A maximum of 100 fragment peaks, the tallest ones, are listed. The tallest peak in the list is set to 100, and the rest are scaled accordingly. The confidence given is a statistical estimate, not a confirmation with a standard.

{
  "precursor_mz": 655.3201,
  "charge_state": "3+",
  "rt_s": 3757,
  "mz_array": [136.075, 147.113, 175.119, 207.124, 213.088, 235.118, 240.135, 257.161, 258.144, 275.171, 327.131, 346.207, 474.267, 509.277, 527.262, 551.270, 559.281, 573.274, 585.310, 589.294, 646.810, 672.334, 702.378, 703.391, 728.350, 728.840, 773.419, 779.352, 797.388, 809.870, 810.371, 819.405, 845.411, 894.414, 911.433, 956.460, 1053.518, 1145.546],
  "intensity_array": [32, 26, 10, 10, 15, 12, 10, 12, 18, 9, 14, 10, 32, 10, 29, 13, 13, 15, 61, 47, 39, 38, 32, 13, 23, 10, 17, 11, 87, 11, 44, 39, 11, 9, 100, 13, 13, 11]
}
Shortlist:
1. SRLNNPDNPHFYYAQK (prob. 0.99)
Mods: none
Chemical formula: C88H126N26O26
Theoretical neutral mass: 1962.9337 Da
Error: +2.4 ppm
Matched intensity: 73%
Bonds covered: 10 of 15
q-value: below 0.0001
Source protein: Chitin synthase 3 (CHS3, P29465)
Residues: 47-62
Taxon: Saccharomyces cerevisiae
Measured neutral mass: 1962.938 Da
Order not fixed by the main ion series: S1-N5, P6-D7
Explained peaks: 147.113 (y1 +K), 275.171 (y2 +Q), 346.207 (y3 +A), 509.277 (y4 +Y), 672.334 (y5 +Y), 819.405 (y6 +F), 956.460 (y7 +H), 1053.518 (y8 +P), 527.262 (y8^2), 585.310 (b5), 797.388 (b7 +PD), 911.433 (b8 +N), 1145.546 (b10 +PH), 573.274 (b10^2), 646.810 (b11^2 +F), 728.350 (b12^2 +Y), 809.870 (b13^2 +Y), 257.161 (y2-H2O), 258.144 (y2-NH3), 894.414 (b8-NH3), 207.124 (internal PH-CO), 213.088 (internal PD), 235.118 (internal PH), 327.131 (internal YY), 779.352 (internal PHFYYA), 136.075 (imm(Y))

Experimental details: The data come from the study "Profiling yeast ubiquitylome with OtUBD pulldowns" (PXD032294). Derived from Saccharomyces cerevisiae. Recorded for this sample: material: whole cell lysate, affinity pulldown eluate; medium: YPD; time: mid-exponential phase. Digestion of the proteins employed trypsin. The instrument in this experiment was Q Exactive.